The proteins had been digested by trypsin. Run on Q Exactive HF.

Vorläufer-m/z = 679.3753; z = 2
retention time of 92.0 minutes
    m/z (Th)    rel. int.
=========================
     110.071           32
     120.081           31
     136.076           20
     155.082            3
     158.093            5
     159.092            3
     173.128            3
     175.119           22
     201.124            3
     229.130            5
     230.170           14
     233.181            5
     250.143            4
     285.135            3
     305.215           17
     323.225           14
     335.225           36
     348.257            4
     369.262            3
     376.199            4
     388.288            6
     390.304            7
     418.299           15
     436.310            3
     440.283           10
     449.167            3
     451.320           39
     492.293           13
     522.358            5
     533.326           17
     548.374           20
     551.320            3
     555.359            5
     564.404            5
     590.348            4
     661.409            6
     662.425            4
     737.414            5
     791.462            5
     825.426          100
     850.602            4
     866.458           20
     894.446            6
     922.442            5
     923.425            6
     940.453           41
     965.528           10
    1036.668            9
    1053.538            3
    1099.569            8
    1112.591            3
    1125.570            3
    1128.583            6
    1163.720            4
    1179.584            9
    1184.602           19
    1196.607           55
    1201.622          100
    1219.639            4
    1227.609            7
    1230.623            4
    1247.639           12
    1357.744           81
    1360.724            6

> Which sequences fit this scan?
[TMTpro]-LN[Deamidated]GFEVFAR
Confidence in the match: secure
Other candidates: none close

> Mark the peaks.
- imm F, 120.08
- y(1)-NH3+, 158.09
- y(1)+, 175.12
- y(2)-NH3+, 229.13
- cleaved tag, 305.22
- y(3)-NH3+, 376.20
- a(1)+, 390.30
- b(1)+, 418.30
- internal N[Deamidated]GFE, 449.17
- y(4)+, 492.29
- b(2)+, 533.33
- b(3)+, 590.35
- b(4)+, 737.41
- y(7)+, 825.43
- b(5)+, 866.46
- y(8)-H2O+, 922.44
- y(8)-NH3+, 923.43
- y(8)+, 940.45
- b(6)+, 965.53
- b(7)+, 1112.59
- p+, 1357.74

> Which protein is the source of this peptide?
Integrin subunit alpha V (Itgav, F1LZX9), residues 361 to 369 (other genes whose proteins hold it: 1).